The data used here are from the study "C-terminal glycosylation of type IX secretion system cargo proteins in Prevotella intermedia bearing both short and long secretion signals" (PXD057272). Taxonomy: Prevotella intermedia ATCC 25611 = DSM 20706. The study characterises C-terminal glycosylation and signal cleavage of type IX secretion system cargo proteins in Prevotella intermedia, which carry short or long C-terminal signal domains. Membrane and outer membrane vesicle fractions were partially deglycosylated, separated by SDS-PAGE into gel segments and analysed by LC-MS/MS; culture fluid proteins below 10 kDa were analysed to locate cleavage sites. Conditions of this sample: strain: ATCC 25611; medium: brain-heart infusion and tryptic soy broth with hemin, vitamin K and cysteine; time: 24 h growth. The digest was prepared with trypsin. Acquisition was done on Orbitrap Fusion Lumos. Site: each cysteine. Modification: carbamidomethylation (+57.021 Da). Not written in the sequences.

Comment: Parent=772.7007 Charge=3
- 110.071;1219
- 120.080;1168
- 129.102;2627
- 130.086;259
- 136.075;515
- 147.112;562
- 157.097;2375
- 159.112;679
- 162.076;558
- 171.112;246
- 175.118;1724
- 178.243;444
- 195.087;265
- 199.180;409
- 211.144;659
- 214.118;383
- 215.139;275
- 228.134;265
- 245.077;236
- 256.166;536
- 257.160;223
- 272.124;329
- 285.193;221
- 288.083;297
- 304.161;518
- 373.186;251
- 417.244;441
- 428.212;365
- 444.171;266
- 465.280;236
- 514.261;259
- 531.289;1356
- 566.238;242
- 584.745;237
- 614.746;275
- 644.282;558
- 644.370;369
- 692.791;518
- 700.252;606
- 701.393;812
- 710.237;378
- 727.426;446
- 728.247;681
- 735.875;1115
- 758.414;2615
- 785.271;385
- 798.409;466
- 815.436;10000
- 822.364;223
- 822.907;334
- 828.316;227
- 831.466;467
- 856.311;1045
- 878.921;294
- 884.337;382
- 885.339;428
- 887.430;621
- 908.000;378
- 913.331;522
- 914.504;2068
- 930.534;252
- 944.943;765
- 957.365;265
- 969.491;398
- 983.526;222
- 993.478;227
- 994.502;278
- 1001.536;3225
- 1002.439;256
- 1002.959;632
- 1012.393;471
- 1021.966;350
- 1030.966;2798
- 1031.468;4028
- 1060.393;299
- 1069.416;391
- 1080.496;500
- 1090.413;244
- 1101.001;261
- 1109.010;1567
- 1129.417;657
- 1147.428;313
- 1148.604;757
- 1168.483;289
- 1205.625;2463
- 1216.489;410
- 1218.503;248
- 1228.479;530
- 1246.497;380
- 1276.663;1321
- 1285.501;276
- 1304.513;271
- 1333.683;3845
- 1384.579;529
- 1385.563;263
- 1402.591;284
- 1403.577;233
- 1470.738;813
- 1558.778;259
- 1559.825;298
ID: VGVGDDESSHGAGFSVGGGINLER
Confidence: 99%
Next best: none in contention
Formula: C96H150N30O37 | Mass error: +1.1 ppm | Bond coverage: 21 of 23
Annotation: {"815.436": "y_8", "1031.468": "y_21++ M+1", "1333.683": "y_14", "1001.536": "y_10", "1030.966": "y_21++", "129.102": "a_2", "758.414": "y_7", "1205.625": "y_12", "157.097": "b_2", "914.504": "y_9", "175.118": "y_1", "1109.010": "y_23++", "531.289": "y_4", "1276.663": "y_13", "110.071": "immonium H", "120.080": "immonium F", "735.875": "y_15++", "1470.738": "y_15", "701.393": "y_6", "944.943": "y_19++", "1148.604": "y_11", "887.430": "y_18++", "256.166": "b_3", "1384.579": "b_15-H2O", "304.161": "y_2", "692.791": "b_15-H2O++", "1080.496": "y_22++", "798.409": "y_8-NH3", "417.244": "y_3", "214.118": "internal GVG", "644.370": "y_5", "428.212": "b_5", "1021.966": "y_21-H2O++", "822.907": "y_17++", "272.124": "internal VGD", "288.083": "internal GDD", "878.921": "y_18-NH3++", "1168.483": "b_13", "1402.591": "b_15", "228.134": "internal IN", "195.087": "internal HG", "514.261": "y_4-NH3", "171.112": "internal GI", "584.745": "b_13++", "245.077": "internal DE", "983.526": "y_10-H2O"}